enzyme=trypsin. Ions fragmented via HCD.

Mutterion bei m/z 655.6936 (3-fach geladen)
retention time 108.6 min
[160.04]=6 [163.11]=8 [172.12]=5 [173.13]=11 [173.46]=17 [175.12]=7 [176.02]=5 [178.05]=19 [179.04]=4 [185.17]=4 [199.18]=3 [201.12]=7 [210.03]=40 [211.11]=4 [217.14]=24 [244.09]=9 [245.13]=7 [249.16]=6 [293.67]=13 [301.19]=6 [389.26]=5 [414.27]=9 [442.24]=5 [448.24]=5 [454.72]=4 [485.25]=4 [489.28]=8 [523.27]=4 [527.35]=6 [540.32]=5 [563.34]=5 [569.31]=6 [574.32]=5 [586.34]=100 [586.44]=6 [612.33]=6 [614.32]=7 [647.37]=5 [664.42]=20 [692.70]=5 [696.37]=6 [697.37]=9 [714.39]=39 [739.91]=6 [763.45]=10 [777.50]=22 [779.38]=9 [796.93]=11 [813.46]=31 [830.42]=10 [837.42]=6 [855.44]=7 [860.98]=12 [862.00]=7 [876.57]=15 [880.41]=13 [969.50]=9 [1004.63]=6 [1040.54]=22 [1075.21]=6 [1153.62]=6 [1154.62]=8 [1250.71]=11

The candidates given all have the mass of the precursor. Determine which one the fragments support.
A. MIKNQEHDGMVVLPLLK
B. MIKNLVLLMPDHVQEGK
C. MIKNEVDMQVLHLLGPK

The answer is C, MIKNEVDMQVLHLLGPK. Matched b and y fragment ions: 4 for A, 5 for B and 14 for C.

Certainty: 0.99
Ions assigned: 217.14 is a2 | 245.13 is b2 | 301.19 is y3 | 389.26 is y7^2+ | 414.27 is y4 | 527.35 is y5 | 574.32 is y15^3+ | 664.42 is y6 | 697.37 is b6-H2O | 739.91 is y13^2+ | 777.50 is y7 | 796.93 is y14^2+ | 830.42 is b7 | 860.98 is y15^2+ | 876.57 is y8 | 1004.63 is y9 | 1250.71 is y11